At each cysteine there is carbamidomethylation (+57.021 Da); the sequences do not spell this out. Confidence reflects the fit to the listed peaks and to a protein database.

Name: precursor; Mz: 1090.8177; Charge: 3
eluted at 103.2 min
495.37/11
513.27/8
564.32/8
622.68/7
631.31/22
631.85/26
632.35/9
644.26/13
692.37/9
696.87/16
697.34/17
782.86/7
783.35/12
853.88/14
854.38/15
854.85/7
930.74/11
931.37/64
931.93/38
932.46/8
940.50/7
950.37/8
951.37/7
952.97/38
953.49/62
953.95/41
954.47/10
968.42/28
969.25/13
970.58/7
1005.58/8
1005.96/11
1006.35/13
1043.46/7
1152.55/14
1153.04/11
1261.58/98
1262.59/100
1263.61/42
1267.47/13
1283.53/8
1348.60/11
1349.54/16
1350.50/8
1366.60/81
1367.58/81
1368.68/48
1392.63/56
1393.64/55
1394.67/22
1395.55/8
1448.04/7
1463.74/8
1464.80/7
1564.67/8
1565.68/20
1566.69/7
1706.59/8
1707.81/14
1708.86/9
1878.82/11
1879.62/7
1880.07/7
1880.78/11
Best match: CTGLFQTCPSDVPSGVTAMPQCALQDASGSK
Est. probability: 90%
Modifications: only the fixed ones | Molecular formula: C134H216N38O49S4 | Calculated mass: 3269.4461 Da | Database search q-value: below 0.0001 | Precursor neutral mass: 3269.431 Da
What each peak is: y(6) at 564.32 | y(12)(2+) at 631.31 | y(7) at 692.37 | y(13)(2+) at 696.87 | y(15)(2+) at 783.35 | b(16)(2+) at 853.88 | b(8)-H2O at 950.37 | y(19)(2+) at 952.97 | b(8) at 968.42 | b(8) isotope at 969.25 | b(19)(2+) at 1005.58 | y(12) at 1261.58 | b(11) at 1267.47 | b(12)-H2O at 1348.60 | b(12)-NH3 at 1349.54 | b(12)-NH3 isotope at 1350.50 | b(12) at 1366.60 | b(12) isotope at 1367.58 | y(13) at 1392.63 | y(13) isotope at 1393.64 | y(14) or b(13) at 1463.74 | y(15) at 1564.67 | b(18) at 1878.82 | b(18) isotope at 1879.62

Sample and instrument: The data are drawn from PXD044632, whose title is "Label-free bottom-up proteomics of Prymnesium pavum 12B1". Sample origin: Prymnesium parvum. Recorded for this sample: strain: 12B1; material: lyophilized cell pellet; extract: tryptic peptides (urea/SDS lysate). Digest: trypsin. Mass spectrometer: Orbitrap Fusion. Fragmentation method: CID. Fragment masses are of low resolution, good to about 0.5 m/z.